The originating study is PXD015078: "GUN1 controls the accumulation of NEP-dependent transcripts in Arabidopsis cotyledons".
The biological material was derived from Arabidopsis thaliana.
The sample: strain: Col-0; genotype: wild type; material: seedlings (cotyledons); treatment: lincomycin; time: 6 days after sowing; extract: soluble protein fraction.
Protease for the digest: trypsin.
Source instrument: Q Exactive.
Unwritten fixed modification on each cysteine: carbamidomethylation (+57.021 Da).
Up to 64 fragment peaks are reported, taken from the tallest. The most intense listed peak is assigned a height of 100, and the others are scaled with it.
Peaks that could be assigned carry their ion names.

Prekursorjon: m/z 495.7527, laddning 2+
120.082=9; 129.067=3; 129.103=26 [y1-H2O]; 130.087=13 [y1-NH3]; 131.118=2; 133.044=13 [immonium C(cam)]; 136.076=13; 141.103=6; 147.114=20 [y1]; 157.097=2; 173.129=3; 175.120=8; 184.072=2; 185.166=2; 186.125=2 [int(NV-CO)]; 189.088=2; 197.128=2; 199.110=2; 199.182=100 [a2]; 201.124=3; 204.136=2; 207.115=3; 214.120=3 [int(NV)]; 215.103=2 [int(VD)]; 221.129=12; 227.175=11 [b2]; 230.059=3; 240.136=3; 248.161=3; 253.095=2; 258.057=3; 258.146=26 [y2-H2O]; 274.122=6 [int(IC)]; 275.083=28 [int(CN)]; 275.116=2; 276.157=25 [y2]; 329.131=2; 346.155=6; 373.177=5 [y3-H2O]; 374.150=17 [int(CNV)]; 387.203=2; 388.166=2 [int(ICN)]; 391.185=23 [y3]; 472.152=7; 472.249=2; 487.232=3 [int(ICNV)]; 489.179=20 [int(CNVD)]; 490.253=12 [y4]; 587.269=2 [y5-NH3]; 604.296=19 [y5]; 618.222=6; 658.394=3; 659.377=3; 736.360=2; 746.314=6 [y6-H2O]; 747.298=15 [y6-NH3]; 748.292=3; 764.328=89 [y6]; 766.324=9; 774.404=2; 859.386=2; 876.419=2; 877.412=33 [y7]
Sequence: IICNVDEK
Certainty: almost certain
Modifications: only the fixed ones; Elemental formula: C41H71N11O15S; Mass error: +5.7 ppm; Intensity explained: 79%; Neutral mass: 989.491 Da